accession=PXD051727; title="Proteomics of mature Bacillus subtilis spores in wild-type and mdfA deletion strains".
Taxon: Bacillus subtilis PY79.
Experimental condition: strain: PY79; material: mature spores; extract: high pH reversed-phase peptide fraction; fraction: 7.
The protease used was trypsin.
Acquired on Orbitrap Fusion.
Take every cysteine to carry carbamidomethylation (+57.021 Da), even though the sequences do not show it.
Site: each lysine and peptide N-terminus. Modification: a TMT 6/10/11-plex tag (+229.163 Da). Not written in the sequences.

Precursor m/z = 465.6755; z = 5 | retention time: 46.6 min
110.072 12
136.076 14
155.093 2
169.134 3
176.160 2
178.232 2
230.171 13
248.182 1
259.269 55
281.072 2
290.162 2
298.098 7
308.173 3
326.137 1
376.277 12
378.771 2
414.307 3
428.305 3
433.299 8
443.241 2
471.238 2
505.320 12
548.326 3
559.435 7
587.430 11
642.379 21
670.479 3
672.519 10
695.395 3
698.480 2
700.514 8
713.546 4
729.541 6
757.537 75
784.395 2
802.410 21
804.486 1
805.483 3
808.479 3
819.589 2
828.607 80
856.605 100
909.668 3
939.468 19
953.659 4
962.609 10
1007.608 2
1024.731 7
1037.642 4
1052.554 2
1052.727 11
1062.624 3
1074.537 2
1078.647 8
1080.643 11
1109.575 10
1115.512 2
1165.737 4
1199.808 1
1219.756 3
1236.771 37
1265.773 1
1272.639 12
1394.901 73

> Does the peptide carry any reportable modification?
No.

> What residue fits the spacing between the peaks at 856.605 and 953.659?
The distance between the peaks is 97.054, which fits the residue mass of proline (P), 97.053.

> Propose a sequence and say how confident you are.
1. KIGVPVYGIHCHEK, 99%

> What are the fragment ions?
[(376.277, "y1+"), (505.320, "y2+"), (642.379, "y3+"), (802.410, "y4+"), (939.468, "y5+"), (1052.554, "y6+"), (1109.575, "y7+"), (1272.639, "y8+"), (587.430, "b1+"), (700.514, "b2+"), (757.537, "b3+"), (856.605, "b4+"), (953.659, "b5+"), (1052.727, "b6+"), (784.395, "y4-H2O+"), (559.435, "a1+"), (672.519, "a2+"), (729.541, "a3+"), (828.607, "a4+"), (1024.731, "a6+"), (298.098, "HC internal"), (308.173, "GIH internal"), (471.238, "YGIH internal"), (110.072, "imm. H"), (136.076, "imm. Y"), (230.171, "cleaved tag")]

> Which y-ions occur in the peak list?
y1, y2, y3, y4, y5, y6, y7 and y8.

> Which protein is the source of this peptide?
Sporulation-specific protease YabG (yabG, P37548), residues 130 to 143.

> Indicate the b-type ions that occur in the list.
b1, b2, b3, b4, b5 and b6.